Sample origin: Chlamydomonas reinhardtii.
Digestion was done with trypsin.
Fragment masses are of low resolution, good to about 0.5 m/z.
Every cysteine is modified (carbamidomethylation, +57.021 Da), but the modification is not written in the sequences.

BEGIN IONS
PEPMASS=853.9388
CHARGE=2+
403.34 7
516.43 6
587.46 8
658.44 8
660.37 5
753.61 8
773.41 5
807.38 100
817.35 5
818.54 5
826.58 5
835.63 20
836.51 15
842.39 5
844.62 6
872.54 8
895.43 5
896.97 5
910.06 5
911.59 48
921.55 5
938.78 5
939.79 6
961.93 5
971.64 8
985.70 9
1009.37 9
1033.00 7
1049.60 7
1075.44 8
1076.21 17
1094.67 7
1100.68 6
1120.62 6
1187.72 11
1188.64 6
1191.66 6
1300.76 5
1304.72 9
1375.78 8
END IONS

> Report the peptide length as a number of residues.
Its length is 16 residues.

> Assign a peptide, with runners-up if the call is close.
  MFQLSEVDVAALAGKQ: 0.99

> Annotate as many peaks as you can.
403.34 is y4 | 516.43 is y5 | 587.46 is y6 | 658.44 is y7 | 807.38 is a7 | 817.35 is b7-18 | 835.63 is b7 | 872.54 is y9 | 971.64 is y10 | 1049.60 is b9 | 1100.68 is y11 | 1120.62 is b10 | 1187.72 is y12 | 1188.64 is y12 iso1 | 1191.66 is b11 | 1300.76 is y13 | 1304.72 is b12 | 1375.78 is b13

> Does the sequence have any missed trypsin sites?
1, after K15.